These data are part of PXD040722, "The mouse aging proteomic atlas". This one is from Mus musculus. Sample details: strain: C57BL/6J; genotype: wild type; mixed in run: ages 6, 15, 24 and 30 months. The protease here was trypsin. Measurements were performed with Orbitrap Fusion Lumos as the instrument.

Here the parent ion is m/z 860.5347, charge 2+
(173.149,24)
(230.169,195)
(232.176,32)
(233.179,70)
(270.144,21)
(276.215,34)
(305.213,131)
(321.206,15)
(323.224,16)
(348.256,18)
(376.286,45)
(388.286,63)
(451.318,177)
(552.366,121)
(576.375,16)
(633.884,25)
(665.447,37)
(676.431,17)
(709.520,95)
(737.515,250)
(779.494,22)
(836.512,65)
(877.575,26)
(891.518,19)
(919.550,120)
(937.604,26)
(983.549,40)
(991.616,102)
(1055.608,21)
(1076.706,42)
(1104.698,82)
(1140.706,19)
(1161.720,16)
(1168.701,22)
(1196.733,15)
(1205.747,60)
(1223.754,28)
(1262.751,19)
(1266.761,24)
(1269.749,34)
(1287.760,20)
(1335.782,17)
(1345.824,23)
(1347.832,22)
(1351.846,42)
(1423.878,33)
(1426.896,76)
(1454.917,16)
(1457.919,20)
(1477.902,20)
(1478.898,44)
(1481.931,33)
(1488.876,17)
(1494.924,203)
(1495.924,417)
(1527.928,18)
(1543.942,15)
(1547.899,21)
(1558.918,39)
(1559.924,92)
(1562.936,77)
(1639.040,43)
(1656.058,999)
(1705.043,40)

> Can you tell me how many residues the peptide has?
It contains 7 residues.

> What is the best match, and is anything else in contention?
1) [TMTpro]-K[TMTpro]M[Oxidation]GNITK[TMTpro] [very high]

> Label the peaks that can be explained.
305.213 is tag ion | 451.318 is y1 | 552.366 is y2 | 665.447 is y3 | 709.520 is a1 | 737.515 is b1 | 779.494 is y4 | 836.512 is y5 | 877.575 is b3-CH4SO | 919.550 is y6-CH4SO | 983.549 is y6 | 991.616 is b4-CH4SO | 1055.608 is b4 | 1104.698 is b5-CH4SO | 1140.706 is a5 | 1168.701 is b5 | 1205.747 is b6-CH4SO | 1269.749 is b6